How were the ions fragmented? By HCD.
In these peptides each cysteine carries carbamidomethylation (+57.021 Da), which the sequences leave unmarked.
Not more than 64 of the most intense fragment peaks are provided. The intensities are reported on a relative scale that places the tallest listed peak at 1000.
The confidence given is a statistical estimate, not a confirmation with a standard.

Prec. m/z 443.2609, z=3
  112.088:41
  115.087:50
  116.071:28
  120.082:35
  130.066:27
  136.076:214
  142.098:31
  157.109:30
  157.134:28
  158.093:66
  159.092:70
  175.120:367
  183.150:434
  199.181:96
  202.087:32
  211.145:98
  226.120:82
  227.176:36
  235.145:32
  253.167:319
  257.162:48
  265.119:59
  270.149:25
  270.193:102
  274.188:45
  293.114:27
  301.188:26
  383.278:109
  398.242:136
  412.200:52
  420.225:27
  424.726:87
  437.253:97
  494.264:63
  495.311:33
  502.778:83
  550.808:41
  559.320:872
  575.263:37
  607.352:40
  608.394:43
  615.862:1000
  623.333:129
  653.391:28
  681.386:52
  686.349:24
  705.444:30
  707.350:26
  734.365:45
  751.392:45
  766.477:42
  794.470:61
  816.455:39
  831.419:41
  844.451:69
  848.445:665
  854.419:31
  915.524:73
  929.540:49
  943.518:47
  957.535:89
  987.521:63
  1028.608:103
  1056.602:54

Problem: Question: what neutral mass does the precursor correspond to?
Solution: The calculation (m/z − 1.00728) × 3 returns 1326.761 Da.

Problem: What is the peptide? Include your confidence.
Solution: PLLRPQWYVR
P(correct): 99%

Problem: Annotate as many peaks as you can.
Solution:
615.86: y9^2
559.32: y8^2
848.45: y6
183.15: a2
175.12: y1
136.08: imm Y
623.33: y4
383.28: int. LLR
270.19: int. LR
211.15: b2
437.25: y3
199.18: int. LL-CO
424.73: y6^2
502.78: y7^2
226.12: int. PQ
159.09: imm W
158.09: y1-NH3
494.26: y7-NH3^2
987.52: y7-NH3
412.20: int. PQW
257.16: y2-NH3
751.39: y5
734.37: y5-NH3
274.19: y2
112.09: imm R-NH3
831.42: y6-NH3
550.81: y8-NH3^2
607.35: y9-NH3^2
575.26: int. PQWY
227.18: int. LL
705.44: b6
157.11: y1-H2O
420.23: y3-NH3